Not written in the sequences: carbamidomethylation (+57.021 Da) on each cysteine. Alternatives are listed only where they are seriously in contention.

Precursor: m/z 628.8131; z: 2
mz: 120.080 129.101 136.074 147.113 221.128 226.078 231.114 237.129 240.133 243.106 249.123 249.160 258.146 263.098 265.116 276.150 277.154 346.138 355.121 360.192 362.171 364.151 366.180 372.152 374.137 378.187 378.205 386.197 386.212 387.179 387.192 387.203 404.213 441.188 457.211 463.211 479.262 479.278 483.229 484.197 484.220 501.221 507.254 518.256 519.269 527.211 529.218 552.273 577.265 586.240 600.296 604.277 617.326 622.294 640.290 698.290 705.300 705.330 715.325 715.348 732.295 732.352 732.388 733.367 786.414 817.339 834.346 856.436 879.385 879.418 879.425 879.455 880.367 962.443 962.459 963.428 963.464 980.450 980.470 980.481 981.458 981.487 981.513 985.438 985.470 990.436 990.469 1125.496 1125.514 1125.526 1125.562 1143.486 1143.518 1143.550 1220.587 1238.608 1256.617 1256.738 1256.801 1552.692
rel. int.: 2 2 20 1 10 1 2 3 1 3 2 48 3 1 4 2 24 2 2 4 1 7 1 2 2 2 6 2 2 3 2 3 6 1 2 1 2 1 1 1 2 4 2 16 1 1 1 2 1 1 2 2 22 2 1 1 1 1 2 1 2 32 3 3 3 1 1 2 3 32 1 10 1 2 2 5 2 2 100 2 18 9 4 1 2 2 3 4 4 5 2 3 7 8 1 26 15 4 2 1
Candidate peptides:
* LYTFDVNQEK - confident, 99%
Chemical formula: C57H85N13O19
Monoisotopic mass: 1255.6085 Da
Intensity explained: 73%
Backbone bonds with an ion: 9 of 9
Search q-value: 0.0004
Stretches of unproven order: none
Assigned peaks:
immonium F	120.080
y1-H2O+	129.101
immonium Y	136.074
y1+	147.113
internal-TF-CO	221.128
internal-TF-H2O	231.114
internal-NQ	243.106
internal-TF	249.123
a2+	249.160
y2-H2O+	258.146
internal-YT	265.116
y2+	276.150
b2+	277.154
internal-TFD-H2O	346.138
b3-H2O+	360.192
internal-FDV	362.171
internal-TFD	364.151
internal-NQE	372.152
b3+	378.205
y3-H2O+	386.197
y3-NH3+	387.192
y3+	404.213
y4-NH3+	501.221
b4-H2O+	507.254
y4+	518.256
internal-YTFD	527.211
y5-NH3+	600.296
y5+	617.326
b5-H2O+	622.294
b5+	640.290
y6-NH3+	715.325
y6+	732.352
y7+	879.418
y8-H2O+	962.459
y8-NH3+	963.428
b8-H2O+	963.464
y8+	980.470
b8+	981.458
y9-H2O+	1125.526
y9+	1143.518
parent+	1256.617

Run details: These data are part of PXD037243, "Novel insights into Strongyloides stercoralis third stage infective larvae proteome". Derived from Strongyloides stercoralis. Experimental condition: material: infective third-stage larvae (iL3); time: 3 days agar plate culture; extract: RapiGest SF in TEAB lysate, tryptic digest. Protease for the digest: trypsin. Which instrument? TripleTOF 5600.